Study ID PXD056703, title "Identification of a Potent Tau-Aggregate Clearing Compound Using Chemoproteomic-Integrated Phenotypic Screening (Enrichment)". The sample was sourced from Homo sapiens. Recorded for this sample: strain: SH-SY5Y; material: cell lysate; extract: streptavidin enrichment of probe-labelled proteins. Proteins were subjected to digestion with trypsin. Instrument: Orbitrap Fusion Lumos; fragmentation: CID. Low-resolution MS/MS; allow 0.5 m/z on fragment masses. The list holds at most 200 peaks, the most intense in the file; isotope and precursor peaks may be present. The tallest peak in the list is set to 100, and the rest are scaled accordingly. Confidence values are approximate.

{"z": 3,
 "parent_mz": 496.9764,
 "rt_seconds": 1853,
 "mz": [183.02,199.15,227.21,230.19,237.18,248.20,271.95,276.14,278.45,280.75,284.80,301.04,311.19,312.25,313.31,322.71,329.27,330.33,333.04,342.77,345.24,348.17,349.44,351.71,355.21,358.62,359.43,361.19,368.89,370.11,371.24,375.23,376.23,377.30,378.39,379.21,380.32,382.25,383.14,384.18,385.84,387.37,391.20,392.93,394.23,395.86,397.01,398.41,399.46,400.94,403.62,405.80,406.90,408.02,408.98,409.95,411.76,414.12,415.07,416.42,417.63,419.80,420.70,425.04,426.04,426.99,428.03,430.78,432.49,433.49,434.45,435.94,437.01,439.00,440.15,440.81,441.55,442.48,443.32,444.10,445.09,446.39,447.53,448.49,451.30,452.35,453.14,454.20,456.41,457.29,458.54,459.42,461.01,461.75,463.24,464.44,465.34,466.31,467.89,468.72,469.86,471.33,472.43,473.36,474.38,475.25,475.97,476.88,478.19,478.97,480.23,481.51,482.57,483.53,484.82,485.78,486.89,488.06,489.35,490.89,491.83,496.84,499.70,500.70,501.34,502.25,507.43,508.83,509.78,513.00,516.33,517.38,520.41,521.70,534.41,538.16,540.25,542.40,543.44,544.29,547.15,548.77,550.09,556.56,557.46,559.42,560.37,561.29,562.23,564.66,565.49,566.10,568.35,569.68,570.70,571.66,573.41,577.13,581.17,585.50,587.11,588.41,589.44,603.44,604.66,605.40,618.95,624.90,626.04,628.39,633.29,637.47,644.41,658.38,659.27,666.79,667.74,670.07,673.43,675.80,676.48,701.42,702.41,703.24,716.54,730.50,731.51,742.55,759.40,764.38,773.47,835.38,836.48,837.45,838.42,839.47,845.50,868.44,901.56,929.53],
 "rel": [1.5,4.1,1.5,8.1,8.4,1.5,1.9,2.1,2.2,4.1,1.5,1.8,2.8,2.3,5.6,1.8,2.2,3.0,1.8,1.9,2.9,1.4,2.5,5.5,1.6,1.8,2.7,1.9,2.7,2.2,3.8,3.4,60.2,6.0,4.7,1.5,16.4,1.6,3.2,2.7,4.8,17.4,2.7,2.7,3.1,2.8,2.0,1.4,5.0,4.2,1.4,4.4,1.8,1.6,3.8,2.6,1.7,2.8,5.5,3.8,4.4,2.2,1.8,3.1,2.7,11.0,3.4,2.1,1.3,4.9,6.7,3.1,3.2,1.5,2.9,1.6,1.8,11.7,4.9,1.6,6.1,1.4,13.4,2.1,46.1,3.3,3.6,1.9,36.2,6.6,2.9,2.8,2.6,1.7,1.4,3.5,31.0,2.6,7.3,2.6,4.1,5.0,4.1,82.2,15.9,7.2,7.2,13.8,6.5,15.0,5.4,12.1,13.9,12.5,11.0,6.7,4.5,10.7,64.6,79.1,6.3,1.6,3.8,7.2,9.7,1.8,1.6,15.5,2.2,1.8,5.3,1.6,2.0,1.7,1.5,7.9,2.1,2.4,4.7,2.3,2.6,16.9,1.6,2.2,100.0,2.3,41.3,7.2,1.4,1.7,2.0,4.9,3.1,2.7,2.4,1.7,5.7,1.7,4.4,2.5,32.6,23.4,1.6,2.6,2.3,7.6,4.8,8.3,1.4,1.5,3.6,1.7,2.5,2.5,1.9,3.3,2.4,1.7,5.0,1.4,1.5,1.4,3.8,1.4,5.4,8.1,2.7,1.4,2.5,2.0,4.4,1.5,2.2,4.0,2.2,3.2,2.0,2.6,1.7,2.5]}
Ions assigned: y1 (376.23), y2 (489.35), y3 (588.41), y4 (716.54), b3 (573.41), b4 (702.41), b5 (773.47), b5 2+ (387.37), b6 2+ (451.30), b8 2+ (557.46), b6-H2O 2+ (442.48), b8-NH3 2+ or b8-H2O 2+ (548.77), precursor-H2O 3+ (490.89), y1 isotope (377.30), y3 isotope (589.44), b4 isotope (703.24)
Candidate peptides:
* K(+229.16)SQEAQVLK(+229.16) [85%]
* (+229.16)-KSQEAQVLK(+229.16) [10%]
Modifications: a TMT 6/10/11-plex tag on K1 and a TMT 6/10/11-plex tag on K9
Calculated monoisotopic mass: 1487.9077 Da
Intensity explained: 33%
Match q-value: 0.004
Precursor neutral mass: 1487.907 Da
Residues whose order the peaks leave open: K1-Q3